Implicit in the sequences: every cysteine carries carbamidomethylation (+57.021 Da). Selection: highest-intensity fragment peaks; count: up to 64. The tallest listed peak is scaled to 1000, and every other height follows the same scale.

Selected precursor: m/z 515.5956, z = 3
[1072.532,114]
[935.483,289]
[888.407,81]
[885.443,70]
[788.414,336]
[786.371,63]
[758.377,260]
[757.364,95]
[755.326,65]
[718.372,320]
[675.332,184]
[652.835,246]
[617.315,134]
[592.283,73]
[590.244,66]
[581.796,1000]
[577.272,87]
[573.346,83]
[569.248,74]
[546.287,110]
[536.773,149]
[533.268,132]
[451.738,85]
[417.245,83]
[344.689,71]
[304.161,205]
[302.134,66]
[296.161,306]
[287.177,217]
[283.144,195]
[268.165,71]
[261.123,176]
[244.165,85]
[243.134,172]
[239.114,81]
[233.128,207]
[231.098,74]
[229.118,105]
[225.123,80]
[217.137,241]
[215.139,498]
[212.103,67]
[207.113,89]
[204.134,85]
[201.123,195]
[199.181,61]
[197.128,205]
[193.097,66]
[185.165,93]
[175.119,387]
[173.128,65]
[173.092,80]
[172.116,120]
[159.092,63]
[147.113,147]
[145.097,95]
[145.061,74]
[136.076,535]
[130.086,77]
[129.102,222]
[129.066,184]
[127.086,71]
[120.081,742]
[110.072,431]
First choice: GATAATHFLELEER
Probability: 0.99
Monoisotopic mass: 1543.7631 Da; Matched intensity: 30%; Protein: CDC42 effector protein (Rho GTPase binding) 4a (cdc42ep4a, A0A8P4JZM6); Protein positions: 147-160; Species: Dicentrarchus labrax; Observed mass: 1543.765 Da; Order taken from the database: G1-A2, T3-T6, L11-E12
Peak labels: Imm-H at 110.07 | Imm-F at 120.08 | b2 at 129.07 | y1 at 175.12 | b3-18 at 212.10 | y2 at 304.16 | y8^2 at 536.77 | y4 at 546.29 | b7-18 at 592.28 | y5 at 675.33 | b8 at 757.36 | y6 at 788.41 | y7 at 935.48 | y8 at 1072.53

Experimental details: The biological material was derived from Dicentrarchus labrax. enzyme=trypsin. Tandem mass spectra were obtained on Q Exactive.